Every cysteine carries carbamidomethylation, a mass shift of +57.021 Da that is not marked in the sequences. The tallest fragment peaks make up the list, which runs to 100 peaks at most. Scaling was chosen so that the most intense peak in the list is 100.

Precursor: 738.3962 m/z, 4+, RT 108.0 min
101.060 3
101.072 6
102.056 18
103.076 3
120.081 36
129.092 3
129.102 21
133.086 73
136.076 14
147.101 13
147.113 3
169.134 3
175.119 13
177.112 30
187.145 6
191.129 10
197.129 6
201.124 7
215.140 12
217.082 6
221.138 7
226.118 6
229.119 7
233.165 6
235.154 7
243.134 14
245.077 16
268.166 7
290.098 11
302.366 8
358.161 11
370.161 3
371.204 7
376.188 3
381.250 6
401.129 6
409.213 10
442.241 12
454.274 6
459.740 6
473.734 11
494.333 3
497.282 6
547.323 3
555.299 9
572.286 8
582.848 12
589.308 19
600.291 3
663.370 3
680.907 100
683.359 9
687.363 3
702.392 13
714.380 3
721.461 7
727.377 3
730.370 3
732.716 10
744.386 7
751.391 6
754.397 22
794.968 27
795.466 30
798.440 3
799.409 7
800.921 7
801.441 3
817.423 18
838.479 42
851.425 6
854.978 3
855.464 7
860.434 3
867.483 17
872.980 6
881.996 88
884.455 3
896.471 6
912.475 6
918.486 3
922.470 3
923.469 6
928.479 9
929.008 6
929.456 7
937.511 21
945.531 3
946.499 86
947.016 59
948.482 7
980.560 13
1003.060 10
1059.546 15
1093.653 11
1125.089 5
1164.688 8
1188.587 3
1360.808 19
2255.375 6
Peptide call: NKQAFLDELESSDLPVALLLAQHKDR
How sure: 0.99
Lower-ranked matches: nothing close
Modifications: none | Formula: C130H212N36O42 | Theoretical neutral mass: 2949.5560 Da | Bonds covered: 19 of 25 | Measured neutral mass: 2949.556 Da | Order not fixed by the main ion series: N1-Q3, D13-L14, P15-V16, H23-D25
Assignments:
101.07	imm. Q
102.06	imm. E
120.08	imm. F
169.13	int. PV-28
175.12	y1
197.13	int. PV
201.12	int. LD-28
215.14	int. EL-28
217.08	int. ES
226.12	b2-17
229.12	int. LD
243.13	int. EL
245.08	int. DE
268.17	int. PVA
290.10	int. SSD
358.16	int. LDE
371.20	b3
376.19	int. FLD
381.25	int. LPVA
409.21	b7^2+
442.24	b4
454.27	y12^3+
473.73	b8^2+
494.33	int. PVALL
547.32	y9^2+
555.30	y4
572.29	b5-17
582.85	y10^2+
589.31	b5
680.91	y12^2+
683.36	y5
702.39	b6
754.40	y6
794.97	y14^2+
795.47	y14^2+ M+1
799.41	b7-18
817.42	b7
838.48	y15^2+
867.48	y7
872.98	y16-18^2+
882.00	y16^2+
929.46	b17^2+
937.51	y17-18^2+
980.56	y8
1003.06	y18^2+
1059.55	b9
1093.65	y9
1125.09	y20^2+
1164.69	y10
1188.59	b10
1360.81	y12

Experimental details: The sample was sourced from Homo sapiens. Recorded for this sample: material: cultured breast cancer cells. The protein sample was treated with trypsin for digestion. Peptides were fragmented with HCD.